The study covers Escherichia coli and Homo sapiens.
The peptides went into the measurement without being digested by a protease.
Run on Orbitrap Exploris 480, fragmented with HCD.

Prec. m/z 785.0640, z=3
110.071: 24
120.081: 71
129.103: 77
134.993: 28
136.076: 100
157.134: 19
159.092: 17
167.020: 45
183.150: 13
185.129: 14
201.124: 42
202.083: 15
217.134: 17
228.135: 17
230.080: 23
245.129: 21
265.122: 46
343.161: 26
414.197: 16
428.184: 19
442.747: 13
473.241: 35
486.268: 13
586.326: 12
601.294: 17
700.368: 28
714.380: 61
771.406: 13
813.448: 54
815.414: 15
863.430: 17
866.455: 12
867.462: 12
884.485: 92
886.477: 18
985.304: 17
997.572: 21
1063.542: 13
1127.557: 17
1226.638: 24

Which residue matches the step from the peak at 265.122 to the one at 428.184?
Observed difference: 163.062. Matching residue: tyrosine (Y). Residue mass: 163.063.

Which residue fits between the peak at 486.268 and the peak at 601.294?
That is a gap of 115.026, so it matches aspartate (D) (residue mass 115.027).

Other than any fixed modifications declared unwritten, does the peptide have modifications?
The answer is yes: oxidation on M20.

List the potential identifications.
NSGKVDIVAINDPFIDLNYM[+15.9949]V (0.99)

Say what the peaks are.
Y immonium: 136.076
b_9: 884.485
F immonium: 120.081
b_7: 714.380
b_8: 813.448
y_2: 265.122
y_2-CH4SO: 201.124
internal-DPFI: 473.241
internal-PFIDLN: 700.368
internal-IND: 343.161
b_12: 1226.638
internal-ND: 230.080
internal-PF: 245.129
b_10: 997.572
internal-AI-CO: 157.134
y_3: 428.184
internal-PF-CO: 217.134
b_6: 601.294
internal-IN: 228.135
internal-AIND: 414.197
b_2: 202.083
internal-AI: 185.129
y_9-CH4SO: 1063.542
b_9 2+: 442.747
b_5: 486.268
internal-PFIDL: 586.326
b_9-NH3: 867.462